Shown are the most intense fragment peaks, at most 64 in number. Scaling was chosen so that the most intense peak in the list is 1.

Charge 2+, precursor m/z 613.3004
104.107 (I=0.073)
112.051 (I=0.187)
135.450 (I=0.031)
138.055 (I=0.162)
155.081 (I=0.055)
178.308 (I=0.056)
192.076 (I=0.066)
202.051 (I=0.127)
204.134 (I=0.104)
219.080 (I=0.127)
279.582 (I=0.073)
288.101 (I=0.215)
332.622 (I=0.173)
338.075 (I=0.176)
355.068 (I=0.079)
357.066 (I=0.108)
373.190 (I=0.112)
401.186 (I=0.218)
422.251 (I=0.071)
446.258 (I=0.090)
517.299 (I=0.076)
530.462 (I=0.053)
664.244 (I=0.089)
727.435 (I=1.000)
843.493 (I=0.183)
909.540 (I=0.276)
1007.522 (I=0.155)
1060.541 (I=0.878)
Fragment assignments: 204.134 [y(2) +GK], 446.258 [y(4) +LE], 517.299 [y(5) +A], 727.435 [y(7) +PL], 1007.522 [y(9) +S(ph)L], 219.080 [b(2) +AM(ox)], 909.540 [y(9)-H3PO4], 155.081 [b(2)-CH4SO], 288.101 [b(3)-H3PO4], 401.186 [b(4)-H3PO4]
Likeliest peptide: AM(ox)S(ph)LPLALEGK [0.99]
Mods: oxidation on M2 and phosphorylation on S3
Calculated monoisotopic mass: 1224.5825 Da
Mass error: +3.0 ppm
Matched intensity: 46%
Cleavages seen: 5 of 10
From protein: Vacuolar protein sorting-associated protein 13A (A0A913YRT7)
Species: Exaiptasia diaphana
Order not fixed by the main ion series: A1-M2, S3-L4, P5-L6, L8-E9, G10-K11

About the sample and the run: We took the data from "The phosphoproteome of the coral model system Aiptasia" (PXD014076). This sample is of Exaiptasia diaphana origin. The sample: material: whole anemones; extract: TiO2 phosphopeptide enrichment after high pH fractionation. Proteins were subjected to digestion with trypsin. The peak lists were processed by MaxQuant, which moves fragments of known charge to their 1+ m/z.